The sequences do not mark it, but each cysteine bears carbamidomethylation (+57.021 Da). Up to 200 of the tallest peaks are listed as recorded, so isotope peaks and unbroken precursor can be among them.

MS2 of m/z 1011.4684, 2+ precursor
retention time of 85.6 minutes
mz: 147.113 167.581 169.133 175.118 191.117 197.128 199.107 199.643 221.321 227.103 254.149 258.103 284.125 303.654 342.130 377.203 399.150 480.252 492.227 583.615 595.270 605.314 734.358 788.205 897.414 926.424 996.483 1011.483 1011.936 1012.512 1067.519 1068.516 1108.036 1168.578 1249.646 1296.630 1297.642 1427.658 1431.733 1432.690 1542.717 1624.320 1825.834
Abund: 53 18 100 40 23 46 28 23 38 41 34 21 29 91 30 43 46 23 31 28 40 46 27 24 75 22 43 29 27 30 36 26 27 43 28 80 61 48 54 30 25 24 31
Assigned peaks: [(147.113, "y1"), (377.203, "y3"), (492.227, "y4"), (605.314, "y5"), (734.358, "y6"), (897.414, "y7"), (996.483, "y8"), (1067.519, "y9"), (1168.578, "y10"), (1296.630, "y12"), (1427.658, "y13"), (1542.717, "y14"), (1825.834, "y17"), (197.128, "b2"), (254.149, "b3"), (480.252, "b5"), (595.270, "b6"), (169.133, "a2"), (199.107, "int. PE-CO"), (227.103, "int. PE"), (284.125, "int. GPE"), (342.130, "int. PED"), (399.150, "int. GPED"), (1068.516, "y9+i"), (1297.642, "y12+i")]
Rank 1: PVGPEDMGATAVYELDTEK
Reliability: 99%
Chemical formula: C87H136N20O33S
Calculated mass: 2020.9299 Da
Explained intensity: 65%
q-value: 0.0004
Protein match: E3 ubiquitin-protein ligase RNF113A (RNF113A, O15541)
Measured neutral mass: 2020.922 Da
Residues the ladder does not order: P1-V2, P4-E5, G8-A9, T17-E18

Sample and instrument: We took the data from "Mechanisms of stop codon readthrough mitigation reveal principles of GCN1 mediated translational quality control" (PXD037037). The study's record names Caenorhabditis elegans and Homo sapiens. Peptides were generated by digestion with trypsin. Tandem mass spectra were obtained on Q Exactive HF by means of HCD fragmentation.